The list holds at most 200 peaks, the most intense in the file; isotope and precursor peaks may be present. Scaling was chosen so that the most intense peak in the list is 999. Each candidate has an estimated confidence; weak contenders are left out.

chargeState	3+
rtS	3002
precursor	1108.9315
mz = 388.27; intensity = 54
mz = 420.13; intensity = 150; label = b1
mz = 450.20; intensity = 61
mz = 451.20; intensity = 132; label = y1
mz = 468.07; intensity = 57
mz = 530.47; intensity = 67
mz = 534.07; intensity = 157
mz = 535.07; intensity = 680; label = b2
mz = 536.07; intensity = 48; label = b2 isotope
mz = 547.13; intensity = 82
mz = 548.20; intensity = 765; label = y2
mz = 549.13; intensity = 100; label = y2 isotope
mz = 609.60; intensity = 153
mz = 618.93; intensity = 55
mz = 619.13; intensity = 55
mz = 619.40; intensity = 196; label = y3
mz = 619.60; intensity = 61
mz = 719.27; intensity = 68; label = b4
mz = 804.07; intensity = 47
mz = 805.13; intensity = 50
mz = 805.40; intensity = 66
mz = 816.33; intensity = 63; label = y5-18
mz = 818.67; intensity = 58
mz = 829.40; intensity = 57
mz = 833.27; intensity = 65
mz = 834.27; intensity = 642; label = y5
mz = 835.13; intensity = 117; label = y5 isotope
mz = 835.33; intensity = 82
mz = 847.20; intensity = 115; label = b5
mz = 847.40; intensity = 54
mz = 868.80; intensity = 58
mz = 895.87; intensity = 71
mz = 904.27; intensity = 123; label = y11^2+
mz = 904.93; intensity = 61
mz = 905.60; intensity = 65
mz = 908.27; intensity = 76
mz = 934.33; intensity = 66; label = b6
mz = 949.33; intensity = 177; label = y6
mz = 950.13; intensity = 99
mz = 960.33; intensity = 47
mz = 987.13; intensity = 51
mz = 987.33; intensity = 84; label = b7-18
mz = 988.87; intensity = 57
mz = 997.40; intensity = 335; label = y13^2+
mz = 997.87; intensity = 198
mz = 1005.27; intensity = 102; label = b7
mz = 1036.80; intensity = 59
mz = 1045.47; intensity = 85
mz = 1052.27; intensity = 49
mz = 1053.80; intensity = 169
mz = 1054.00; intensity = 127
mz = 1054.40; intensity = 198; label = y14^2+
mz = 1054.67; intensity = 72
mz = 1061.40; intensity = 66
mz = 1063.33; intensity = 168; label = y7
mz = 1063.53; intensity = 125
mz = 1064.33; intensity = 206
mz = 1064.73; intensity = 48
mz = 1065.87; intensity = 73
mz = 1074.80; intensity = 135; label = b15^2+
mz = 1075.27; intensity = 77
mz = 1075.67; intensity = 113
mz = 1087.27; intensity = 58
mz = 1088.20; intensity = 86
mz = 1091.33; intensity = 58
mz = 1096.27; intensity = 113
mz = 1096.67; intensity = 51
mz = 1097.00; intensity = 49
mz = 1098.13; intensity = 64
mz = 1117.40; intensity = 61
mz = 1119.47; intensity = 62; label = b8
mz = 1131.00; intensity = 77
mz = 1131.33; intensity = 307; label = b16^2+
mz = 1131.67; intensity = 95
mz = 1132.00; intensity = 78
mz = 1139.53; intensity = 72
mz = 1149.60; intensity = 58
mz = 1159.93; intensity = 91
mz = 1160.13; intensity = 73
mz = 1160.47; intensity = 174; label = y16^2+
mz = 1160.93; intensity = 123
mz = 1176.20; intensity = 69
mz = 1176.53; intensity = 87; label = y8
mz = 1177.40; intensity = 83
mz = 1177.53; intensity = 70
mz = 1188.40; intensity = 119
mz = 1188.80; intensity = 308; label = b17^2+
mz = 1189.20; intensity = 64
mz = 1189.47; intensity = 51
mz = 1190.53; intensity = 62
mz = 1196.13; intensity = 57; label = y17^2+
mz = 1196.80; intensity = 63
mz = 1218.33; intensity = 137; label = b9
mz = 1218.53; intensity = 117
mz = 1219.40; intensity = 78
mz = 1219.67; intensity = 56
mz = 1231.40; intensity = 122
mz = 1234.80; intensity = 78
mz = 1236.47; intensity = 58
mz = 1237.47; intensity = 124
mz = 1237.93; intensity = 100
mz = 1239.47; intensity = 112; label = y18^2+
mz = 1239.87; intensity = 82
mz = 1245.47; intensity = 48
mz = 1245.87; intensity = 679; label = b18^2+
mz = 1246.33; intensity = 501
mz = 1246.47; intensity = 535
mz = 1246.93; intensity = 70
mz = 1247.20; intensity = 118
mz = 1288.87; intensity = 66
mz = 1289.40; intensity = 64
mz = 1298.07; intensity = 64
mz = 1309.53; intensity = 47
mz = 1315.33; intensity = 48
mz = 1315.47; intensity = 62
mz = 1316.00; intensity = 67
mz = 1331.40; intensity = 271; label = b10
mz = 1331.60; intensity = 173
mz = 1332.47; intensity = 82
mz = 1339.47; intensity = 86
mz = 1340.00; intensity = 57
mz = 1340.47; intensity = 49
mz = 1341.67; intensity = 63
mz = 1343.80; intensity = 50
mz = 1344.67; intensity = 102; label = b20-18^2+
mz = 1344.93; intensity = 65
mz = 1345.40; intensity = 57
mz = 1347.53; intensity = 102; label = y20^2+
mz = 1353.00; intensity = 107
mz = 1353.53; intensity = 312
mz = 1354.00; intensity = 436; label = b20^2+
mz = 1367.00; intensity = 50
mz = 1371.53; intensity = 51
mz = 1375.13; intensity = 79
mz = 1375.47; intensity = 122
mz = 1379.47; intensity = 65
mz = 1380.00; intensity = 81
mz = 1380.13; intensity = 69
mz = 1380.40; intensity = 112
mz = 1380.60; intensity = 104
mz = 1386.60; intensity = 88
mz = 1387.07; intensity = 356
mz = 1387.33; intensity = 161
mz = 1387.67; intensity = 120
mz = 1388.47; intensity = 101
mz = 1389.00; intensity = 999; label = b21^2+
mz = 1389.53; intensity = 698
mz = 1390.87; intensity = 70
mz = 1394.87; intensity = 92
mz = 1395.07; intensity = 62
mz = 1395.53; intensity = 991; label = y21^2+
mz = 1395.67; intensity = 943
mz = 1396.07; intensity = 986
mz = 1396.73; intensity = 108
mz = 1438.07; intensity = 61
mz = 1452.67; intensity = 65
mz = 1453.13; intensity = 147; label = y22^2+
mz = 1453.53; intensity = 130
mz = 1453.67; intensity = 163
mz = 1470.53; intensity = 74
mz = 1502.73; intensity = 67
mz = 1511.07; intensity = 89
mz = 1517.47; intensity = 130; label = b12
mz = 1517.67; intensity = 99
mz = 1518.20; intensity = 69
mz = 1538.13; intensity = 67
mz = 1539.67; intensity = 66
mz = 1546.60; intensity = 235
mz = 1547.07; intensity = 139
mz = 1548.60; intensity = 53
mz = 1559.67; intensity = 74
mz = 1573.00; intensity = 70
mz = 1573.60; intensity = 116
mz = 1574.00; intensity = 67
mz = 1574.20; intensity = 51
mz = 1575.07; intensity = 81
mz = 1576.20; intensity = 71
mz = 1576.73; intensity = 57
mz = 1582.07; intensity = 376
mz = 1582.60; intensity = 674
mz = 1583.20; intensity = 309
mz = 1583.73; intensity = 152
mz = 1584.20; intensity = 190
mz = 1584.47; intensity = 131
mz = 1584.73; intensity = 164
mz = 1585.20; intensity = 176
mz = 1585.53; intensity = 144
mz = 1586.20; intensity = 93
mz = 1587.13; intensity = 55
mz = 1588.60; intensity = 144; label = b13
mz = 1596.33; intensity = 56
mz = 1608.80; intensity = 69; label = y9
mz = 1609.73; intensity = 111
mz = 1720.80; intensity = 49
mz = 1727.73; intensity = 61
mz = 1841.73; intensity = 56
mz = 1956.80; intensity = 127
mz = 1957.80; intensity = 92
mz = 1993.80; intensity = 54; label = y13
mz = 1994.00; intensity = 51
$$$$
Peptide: [TMTpro]-DDPSQSANVLGEAQK[TMTpro]LNDSQAPK[TMTpro] (0.99)
Mods: a TMTpro tag on the N-terminus, a TMTpro tag on K15 and a TMTpro tag on K23; Formula: C123[13C]21H237N33[15N]6O49; Precursor mass error: -1.6 ppm; Bonds covered: 20 of 22; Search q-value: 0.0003; Source protein: Immunoglobulin G-binding protein A (spa, P38507); Protein's organism: Staphylococcus aureus; Measured neutral mass: 3323.773 Da; Order taken from the database: G11-E12, S19-Q20

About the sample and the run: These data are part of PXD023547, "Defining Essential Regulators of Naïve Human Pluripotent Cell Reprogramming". Sample: Homo sapiens. The study identifies regulators of human primed-to-naïve pluripotent stem cell reprogramming using a genome-wide CRISPR screen. The mass spectrometry part uses qPLEX-RIME to compare chromatin-bound interactors of the PRC1.3 subunit PCGF3 in primed cells, primed cells after 48 hours in 5i/L/A reprogramming medium, naïve cells and primed cells lacking PCGF3/5, multiplexed with TMT 16-plex. Experimental condition: material: pluripotent stem cell chromatin; extract: anti-PCGF3+5 chromatin immunoprecipitation (RIME). The peptides result from digestion with trypsin. Setup: Orbitrap Fusion Lumos, CID. Fragment tolerance: 0.5 m/z.